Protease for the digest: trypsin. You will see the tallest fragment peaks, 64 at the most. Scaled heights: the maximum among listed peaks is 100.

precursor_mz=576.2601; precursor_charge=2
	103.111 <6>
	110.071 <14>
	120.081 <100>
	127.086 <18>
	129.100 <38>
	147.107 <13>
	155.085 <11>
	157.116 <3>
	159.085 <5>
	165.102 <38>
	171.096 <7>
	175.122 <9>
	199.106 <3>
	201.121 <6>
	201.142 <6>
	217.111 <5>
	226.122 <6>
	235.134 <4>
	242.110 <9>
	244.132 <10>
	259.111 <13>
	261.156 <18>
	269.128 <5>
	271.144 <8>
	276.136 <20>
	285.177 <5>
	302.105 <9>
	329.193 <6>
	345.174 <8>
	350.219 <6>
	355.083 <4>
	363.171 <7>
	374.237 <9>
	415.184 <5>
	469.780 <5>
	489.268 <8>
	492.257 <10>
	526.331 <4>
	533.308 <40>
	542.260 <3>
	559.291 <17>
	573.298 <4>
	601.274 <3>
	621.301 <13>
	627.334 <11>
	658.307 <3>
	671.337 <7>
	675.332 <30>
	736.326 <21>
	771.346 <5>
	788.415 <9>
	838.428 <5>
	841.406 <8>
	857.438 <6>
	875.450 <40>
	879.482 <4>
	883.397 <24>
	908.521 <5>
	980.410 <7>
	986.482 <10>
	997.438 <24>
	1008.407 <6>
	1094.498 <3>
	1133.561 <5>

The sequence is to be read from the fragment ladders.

Neutral mass 1150.506 Da (precursor m/z 576.2601, 2+).

y series, C-terminal residue first, counted from water plus a proton (19.018):
y1 175.122: +156.104 = R
y3 329.193: +154.071 = tentatively G + P, order unknown
y4 492.257: +163.064 = Y
y5 621.301: +129.044 = E
y6 736.326: +115.025 = D
y7 883.397: +147.071 = F
y8 997.438: +114.041 = N
y9 1094.498: +97.060 = P
From: last y ion; to: whole peptide (MH+); difference: 57.01 = G

What the steps support is GPNFDEY[gap 154.071]R; they leave the rest open.

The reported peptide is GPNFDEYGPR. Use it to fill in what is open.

Gap 154.071 -> GP (154.074)
The whole peptide comes to 1150.504 Da, against 1150.506 measured.

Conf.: 99%
Peak assignments:
120.08 → immonium F
127.09 → a2
175.12 → y1
269.13 → b3
329.19 → y3
492.26 → y4
621.30 → y5
736.33 → y6
883.40 → y7
980.41 → y8-NH3
997.44 → y8
1094.50 → y9